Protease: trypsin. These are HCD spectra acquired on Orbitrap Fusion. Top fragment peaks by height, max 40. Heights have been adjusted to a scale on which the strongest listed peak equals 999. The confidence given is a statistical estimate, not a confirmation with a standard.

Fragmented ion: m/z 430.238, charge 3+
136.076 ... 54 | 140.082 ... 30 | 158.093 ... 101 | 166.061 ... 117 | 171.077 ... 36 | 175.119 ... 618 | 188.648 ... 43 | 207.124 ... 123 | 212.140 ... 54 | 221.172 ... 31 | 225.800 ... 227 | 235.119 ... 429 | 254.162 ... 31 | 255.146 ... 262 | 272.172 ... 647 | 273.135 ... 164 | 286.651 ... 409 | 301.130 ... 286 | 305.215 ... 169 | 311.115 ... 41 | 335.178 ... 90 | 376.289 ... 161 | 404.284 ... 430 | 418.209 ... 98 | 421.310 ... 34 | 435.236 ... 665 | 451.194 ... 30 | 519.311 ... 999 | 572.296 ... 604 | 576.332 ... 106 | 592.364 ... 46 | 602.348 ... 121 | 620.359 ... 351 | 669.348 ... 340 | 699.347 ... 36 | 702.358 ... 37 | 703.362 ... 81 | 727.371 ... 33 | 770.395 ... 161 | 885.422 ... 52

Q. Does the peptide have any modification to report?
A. Yes, as follows: a TMTpro tag on the N-terminus.

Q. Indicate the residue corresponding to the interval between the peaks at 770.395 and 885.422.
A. The gap amounts to 115.027; the matching residue is aspartate (D) at residue mass 115.027.

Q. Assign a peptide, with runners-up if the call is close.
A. [TMTpro]-VDTPHYPR
Probability: 0.99
Also possible: none in contention

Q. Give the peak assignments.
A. b2 (519.311) | y3 (435.236) | y2 (272.172) | y1 (175.119) | y4 (572.296) | b1 (404.284) | internal PH (235.119) | y4++ (286.651) | b3 (620.359) | y5 (669.348) | internal HY (301.130) | y2-NH3 (255.146) | tag ion (305.215) | internal HY-CO (273.135) | a1 (376.289) | y6 (770.395) | internal PH-CO (207.124) | b3-H2O (602.348) | y1-NH3 (158.093) | y3-NH3 (418.209) | y5++ (335.178) | immonium Y (136.076) | y7 (885.422) | a3 (592.364) | y2-H2O (254.162) | internal DTPH (451.194)